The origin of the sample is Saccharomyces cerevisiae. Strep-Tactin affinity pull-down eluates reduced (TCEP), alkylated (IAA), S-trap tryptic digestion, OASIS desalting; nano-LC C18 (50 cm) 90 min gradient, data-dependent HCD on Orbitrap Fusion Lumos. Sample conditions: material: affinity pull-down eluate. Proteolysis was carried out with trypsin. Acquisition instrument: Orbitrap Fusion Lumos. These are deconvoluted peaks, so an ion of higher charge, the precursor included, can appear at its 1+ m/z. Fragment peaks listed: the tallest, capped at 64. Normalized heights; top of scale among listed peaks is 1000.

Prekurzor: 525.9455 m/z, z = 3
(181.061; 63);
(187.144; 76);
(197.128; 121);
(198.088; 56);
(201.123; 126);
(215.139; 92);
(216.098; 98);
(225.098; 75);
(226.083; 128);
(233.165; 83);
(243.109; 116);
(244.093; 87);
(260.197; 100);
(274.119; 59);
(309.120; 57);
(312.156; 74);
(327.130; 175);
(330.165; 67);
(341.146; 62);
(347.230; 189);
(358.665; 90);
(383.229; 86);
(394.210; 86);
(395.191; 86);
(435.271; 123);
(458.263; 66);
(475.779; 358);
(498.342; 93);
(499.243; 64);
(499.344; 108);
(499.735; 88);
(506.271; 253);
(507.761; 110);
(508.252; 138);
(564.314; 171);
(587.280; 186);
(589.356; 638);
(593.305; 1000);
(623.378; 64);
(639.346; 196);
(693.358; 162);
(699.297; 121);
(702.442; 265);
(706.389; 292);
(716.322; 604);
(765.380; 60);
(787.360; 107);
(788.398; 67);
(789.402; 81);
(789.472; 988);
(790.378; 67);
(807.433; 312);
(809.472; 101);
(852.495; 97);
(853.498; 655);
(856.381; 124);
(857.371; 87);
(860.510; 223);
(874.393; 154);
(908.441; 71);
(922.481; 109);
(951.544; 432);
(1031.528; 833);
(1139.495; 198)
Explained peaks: 260.197 is y2 +IK | 347.230 is y3 +S | 589.356 is y5 +LE | 702.442 is y6 +L | 789.472 is y7 +S | 860.510 is y8 +A | 587.280 is b5 | 716.322 is b6 +E | 358.665 is b6++ | 787.360 is b7 +A | 874.393 is b8 +S | 458.263 is y4-H2O | 699.297 is b6-NH3 | 856.381 is b8-H2O | 857.371 is b8-NH3 | 312.156 is internal LES-H2O | 330.165 is internal LES
Best candidate: KNETNEASLLESIK 99%
Modifications: none
Chemical formula: C66H114N18O26
Error: -0.3 ppm
Explained intensity: 34%
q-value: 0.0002
Species: Saccharomyces cerevisiae
Neutral mass: 1574.815 Da
Order not fixed by the main ion series: K1-N5, L10-E11, I13-K14